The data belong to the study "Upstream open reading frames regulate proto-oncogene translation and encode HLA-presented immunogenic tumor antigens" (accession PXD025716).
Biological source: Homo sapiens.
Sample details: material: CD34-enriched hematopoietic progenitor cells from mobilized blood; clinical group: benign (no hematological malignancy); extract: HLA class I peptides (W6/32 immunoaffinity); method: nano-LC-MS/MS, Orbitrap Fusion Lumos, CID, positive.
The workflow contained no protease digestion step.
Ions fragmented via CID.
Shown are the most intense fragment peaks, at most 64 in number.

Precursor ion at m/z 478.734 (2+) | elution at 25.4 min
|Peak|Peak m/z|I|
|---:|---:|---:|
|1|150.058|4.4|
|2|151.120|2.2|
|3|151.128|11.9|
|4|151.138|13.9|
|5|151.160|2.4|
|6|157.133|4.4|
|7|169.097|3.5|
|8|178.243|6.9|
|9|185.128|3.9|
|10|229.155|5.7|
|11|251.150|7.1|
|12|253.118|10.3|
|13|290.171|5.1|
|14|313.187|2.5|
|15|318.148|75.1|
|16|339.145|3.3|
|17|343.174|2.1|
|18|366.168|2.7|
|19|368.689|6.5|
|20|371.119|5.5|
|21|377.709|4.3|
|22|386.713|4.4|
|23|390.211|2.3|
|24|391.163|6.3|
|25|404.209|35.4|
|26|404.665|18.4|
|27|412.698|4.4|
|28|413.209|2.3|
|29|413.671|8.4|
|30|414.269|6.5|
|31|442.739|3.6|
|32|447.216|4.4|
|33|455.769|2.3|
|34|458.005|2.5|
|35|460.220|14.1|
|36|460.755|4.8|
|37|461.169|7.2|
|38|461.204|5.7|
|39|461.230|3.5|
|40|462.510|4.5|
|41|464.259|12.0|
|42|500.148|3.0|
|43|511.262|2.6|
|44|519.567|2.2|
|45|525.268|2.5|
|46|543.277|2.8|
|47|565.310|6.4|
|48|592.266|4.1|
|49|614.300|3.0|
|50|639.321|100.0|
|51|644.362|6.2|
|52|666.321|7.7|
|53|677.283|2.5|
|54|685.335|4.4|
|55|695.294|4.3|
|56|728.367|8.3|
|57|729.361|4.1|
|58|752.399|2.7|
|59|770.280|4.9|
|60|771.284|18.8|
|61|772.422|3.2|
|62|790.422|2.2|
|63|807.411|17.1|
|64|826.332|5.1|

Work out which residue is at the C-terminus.
Methionine (M).

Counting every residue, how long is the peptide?
The peptide has 9 residues.

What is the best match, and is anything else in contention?
DRAPAQPAM [0.99]

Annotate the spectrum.
150.058: y1; 169.097: int. AP; 318.148: y3; 343.174: b3; 368.689: b7²⁺; 404.209: b8²⁺; 511.262: b5; 614.300: y6; 639.321: b6; 685.335: y7; 807.411: b8

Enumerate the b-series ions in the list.
b3, b5, b6, b7 and b8.

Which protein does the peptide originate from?
F-box/LRR-repeat protein 18 (FBXL18, Q96ME1), residues 433 to 441.

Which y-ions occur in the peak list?
y1, y3, y6 and y7.

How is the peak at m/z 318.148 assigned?
The ion y3 accounts for m/z 318.148: the last 3 residues (PAM), charge 1+.